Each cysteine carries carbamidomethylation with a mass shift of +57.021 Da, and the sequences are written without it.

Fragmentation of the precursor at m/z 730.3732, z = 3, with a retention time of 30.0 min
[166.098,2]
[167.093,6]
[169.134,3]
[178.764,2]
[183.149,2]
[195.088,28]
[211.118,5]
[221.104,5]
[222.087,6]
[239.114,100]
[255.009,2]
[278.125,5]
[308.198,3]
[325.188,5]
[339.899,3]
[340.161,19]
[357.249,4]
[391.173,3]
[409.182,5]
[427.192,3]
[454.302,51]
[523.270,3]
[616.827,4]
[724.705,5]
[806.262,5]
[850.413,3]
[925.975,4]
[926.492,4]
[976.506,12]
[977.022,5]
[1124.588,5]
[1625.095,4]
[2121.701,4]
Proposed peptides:
1) THTSPVQIHTM(+15.99)QEQTPPIK (0.90)
Molecular formula: C94H153N27O31S
Monoisotopic mass: 2188.0947 Da
Cleavages seen: 5 of 18
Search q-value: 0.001
Protein's organism: Helicobacter pylori
Observed mass: 2188.098 Da
Interpreted peaks:
a2 211.118
b2-H2O 221.104
b2 239.114
int. PPI 308.198
int. PVQ 325.188
b3 340.161
y3 357.249
b4-H2O 409.182
b4 427.192
y4 454.302
y10-CH4SO 1124.588

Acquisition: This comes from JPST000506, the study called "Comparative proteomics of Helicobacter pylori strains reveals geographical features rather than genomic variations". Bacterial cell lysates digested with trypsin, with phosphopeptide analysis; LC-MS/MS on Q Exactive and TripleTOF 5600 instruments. Sample details: organism: Helicobacter pylori. Proteins were proteolysed with trypsin.